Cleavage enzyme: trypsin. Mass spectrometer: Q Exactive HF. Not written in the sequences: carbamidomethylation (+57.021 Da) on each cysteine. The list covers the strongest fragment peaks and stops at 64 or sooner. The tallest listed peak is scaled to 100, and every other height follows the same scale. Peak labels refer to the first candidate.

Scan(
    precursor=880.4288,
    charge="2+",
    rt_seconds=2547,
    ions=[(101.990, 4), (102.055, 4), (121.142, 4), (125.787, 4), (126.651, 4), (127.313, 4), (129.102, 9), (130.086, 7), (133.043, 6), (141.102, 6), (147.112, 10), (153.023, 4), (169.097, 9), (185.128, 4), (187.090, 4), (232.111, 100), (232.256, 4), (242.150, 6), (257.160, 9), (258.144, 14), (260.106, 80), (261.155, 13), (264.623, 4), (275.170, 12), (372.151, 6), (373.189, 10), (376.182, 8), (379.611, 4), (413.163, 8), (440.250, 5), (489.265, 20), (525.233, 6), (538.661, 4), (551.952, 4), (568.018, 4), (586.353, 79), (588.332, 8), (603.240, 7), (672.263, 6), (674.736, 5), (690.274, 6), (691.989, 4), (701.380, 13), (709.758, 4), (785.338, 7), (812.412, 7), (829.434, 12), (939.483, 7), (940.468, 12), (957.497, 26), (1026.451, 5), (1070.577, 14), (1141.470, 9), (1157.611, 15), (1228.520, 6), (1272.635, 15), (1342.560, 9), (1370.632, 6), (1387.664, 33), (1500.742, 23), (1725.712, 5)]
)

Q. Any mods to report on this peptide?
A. No, none.

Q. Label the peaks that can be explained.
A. 147.112: y1, 275.170: y2, 586.353: y5, 701.380: y6, 829.434: y7, 957.497: y8, 1070.577: y9, 1157.611: y10, 1272.635: y11, 1387.664: y12, 1500.742: y13, 260.106: b2, 373.189: b3, 603.240: b5, 690.274: b6, 129.102: y1-H2O, 130.086: y1-NH3, 257.160: y2-H2O, 258.144: y2-NH3, 812.412: y7-NH3, 939.483: y8-H2O, 940.468: y8-NH3, 1370.632: y12-NH3, 672.263: b6-H2O, 785.338: b7-H2O, 133.043: a1, 232.111: a2, 242.150: IQ internal, 372.151: QQD internal, 440.250: PTIQ internal

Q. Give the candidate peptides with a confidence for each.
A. CVIDDSIQQDPTIQK
Certainty: firm